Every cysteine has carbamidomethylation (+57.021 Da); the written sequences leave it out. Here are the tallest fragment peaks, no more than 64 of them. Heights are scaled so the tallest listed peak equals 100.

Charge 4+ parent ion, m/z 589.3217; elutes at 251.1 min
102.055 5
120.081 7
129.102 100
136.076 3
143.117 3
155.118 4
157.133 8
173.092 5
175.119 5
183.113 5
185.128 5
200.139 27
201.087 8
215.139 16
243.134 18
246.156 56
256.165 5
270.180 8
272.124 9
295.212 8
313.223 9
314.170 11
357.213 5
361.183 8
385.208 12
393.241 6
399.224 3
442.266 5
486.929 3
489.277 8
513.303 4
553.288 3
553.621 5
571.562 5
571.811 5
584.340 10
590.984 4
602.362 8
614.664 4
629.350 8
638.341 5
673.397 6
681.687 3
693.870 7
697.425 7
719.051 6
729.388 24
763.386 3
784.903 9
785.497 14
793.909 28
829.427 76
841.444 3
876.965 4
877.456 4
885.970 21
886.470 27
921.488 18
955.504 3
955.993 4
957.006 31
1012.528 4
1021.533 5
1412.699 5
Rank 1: AKLEAAIAEAEERGELALKDAR - almost certain
Modified residues: none
Elemental formula: C100H172N30O35
Calculated monoisotopic mass: 2353.2601 Da
Precursor mass error: -1.0 ppm
Explained intensity: 77%
Bonds covered: 18 of 21
Protein: Keratin, type II cytoskeletal 7 (KRT7, P08729)
Protein's organism: Homo sapiens
Measured neutral mass: 2353.258 Da
Order taken from the database: E12-E15
Interpreted peaks:
829.427  y15++
246.156  y2
957.006  y18++
793.909  y14++
200.139  b2
886.470  y16++ isotope
729.388  y13++
885.970  y16++
243.134  internal LE
921.488  y17++
215.139  internal LE-CO
385.208  internal LEAA
314.170  internal LEA
584.340  b6
313.223  b3
272.124  internal EAA
784.903  b15++
489.277  y4
157.133  internal AI-CO
629.350  y11++
201.087  internal EA
602.362  y5
295.212  b3-H2O
361.183  y3
693.870  y12++
697.425  b7
719.051  y20+++
673.397  y6
175.119  y1
571.811  y21++++ isotope
553.621  y15+++ isotope
638.341  y18+++
102.055  imm E
357.213  internal LKD
1021.533  y19++
256.165  internal AAI
185.128  internal AI
173.092  internal EA-CO
442.266  b4
571.562  y21++++
183.113  b2-NH3
590.984  y16+++
876.965  b17++
513.303  b5
1012.528  y19-H2O++
877.456  y16-NH3++
614.664  y17+++
841.444  b16++
553.288  y15+++

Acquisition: Taxon: Homo sapiens. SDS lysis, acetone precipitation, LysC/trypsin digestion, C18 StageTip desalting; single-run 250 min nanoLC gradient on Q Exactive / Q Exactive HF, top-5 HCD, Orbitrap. Sample conditions: material: cell line; strain: PEO1. Protease used: trypsin. The fragmentation method was HCD.